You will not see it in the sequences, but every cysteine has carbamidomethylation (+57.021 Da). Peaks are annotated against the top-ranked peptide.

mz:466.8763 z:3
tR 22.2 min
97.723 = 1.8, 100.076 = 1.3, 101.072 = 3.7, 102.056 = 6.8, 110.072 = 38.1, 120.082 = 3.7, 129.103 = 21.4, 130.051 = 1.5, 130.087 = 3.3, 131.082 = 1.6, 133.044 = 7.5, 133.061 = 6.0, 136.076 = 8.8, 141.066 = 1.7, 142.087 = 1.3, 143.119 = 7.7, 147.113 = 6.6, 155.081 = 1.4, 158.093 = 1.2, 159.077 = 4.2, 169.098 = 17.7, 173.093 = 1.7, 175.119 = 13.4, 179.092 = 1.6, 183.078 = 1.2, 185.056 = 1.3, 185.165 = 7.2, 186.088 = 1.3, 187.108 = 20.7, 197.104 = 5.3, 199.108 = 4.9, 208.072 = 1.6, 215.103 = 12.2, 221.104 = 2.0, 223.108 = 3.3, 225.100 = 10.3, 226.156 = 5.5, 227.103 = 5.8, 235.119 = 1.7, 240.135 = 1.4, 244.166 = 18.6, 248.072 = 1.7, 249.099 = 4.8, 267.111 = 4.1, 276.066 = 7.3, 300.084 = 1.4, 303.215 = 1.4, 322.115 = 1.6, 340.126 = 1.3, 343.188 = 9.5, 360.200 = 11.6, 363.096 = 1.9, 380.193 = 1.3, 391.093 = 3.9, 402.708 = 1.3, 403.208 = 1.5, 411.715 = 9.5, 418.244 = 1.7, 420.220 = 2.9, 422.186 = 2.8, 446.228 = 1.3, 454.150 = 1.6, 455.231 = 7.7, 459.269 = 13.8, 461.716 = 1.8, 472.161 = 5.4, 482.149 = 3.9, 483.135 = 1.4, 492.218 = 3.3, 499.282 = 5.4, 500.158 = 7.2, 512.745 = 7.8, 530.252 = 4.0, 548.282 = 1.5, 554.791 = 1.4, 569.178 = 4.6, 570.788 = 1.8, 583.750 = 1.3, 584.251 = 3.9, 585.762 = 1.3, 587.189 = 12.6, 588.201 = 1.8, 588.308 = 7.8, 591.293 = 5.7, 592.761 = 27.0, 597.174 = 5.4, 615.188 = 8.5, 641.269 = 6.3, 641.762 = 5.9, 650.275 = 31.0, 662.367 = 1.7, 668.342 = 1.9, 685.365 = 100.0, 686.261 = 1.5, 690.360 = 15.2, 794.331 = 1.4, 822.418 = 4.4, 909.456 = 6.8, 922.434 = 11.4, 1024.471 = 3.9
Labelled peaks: imm Q = 101.072 | imm E = 102.056 | imm H = 110.072 | imm C(cam) = 133.044 | y1-NH3+ = 158.093 | y1+ = 175.119 | int(GQ) = 186.088 | a2+ = 187.108 | int(SH-CO) = 197.104 | int(PE-CO) = 199.108 | b2+ = 215.103 | int(SH) = 225.100 | int(PE) = 227.103 | int(HP) = 235.119 | int(DC-CO) = 248.072 | int(DC) = 276.066 | int(DSH-H2O) = 322.115 | int(DSH) = 340.126 | y6++ = 343.188 | y3+ = 360.200 | int(CDS) = 363.096 | int(DCD) = 391.093 | y7-H2O++ = 402.708 | y7++ = 411.715 | y8-H2O++ = 446.228 | y8++ = 455.231 | y4+ = 459.269 | int(CDSH) = 500.158 | y9++ = 512.745 | y10-H2O++ = 583.750 | y10-NH3++ = 584.251 | y5+ = 588.308 | y10++ = 592.761 | y11-H2O++ = 641.269 | y11-NH3++ = 641.762 | y11++ = 650.275 | y6-NH3+ = 668.342 | y6+ = 685.365 | y7+ = 822.418 | y8+ = 909.456
Top hit: VDCDSHPEVGQR (confidence 0.99)
Modifications: only the fixed ones
Chemical formula: C55H87N19O22S
Backbone bonds with an ion: 10 of 11
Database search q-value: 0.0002
From protein: Thioredoxin domain-containing protein (NEMVEDRAFT_v1g237233, A7SG87)
Position in protein: 84-95
Organism: Nematostella vectensis
Measured neutral mass: 1397.607 Da

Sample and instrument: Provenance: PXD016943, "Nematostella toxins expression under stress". This one is from Nematostella vectensis. Recorded for this sample: material: whole polyps (3 females pooled); strain: North Carolina population; treatment: control (20 °C, normal conditions). The enzyme used for digestion was trypsin. Instrument = Q Exactive; fragmentation = HCD.